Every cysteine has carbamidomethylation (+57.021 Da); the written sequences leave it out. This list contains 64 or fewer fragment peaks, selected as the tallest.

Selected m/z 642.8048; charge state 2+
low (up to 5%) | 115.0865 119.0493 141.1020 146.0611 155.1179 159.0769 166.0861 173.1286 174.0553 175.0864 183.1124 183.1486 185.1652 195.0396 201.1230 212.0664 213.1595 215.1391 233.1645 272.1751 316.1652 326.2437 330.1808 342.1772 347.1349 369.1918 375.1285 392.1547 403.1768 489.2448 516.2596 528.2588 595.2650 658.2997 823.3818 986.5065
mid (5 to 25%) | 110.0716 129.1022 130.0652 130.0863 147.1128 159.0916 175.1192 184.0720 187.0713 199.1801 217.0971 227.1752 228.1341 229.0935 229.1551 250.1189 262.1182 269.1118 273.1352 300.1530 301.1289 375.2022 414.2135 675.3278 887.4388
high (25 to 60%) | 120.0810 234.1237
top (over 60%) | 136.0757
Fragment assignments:
y2 269.11
b2 262.12
b3 375.20
b4 489.24
b5 675.33
b5-NH3 658.30
a2 234.12
internal IN 228.13
internal NN 229.09
internal NW-CO 273.14
internal NW 301.13
internal INN 342.18
internal NNY 392.15
internal INW 414.21
internal NWIN 528.26
imm(F) 120.08
imm(Y) 136.08
imm(W) 159.09
Interpretation: NFINWINNYS
Confidence in the match: 0.95
Alternative assignments: none
Molecular formula: C60H81N15O17
Calculated monoisotopic mass: 1283.5935 Da
Share of listed intensity explained: 60%
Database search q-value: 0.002
Observed mass: 1283.595 Da

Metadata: Species in the dataset: Spodoptera frugiperda and Trichoplusia ni. Proteins were proteolysed with trypsin. Note that fragments of known charge are reported as if singly charged.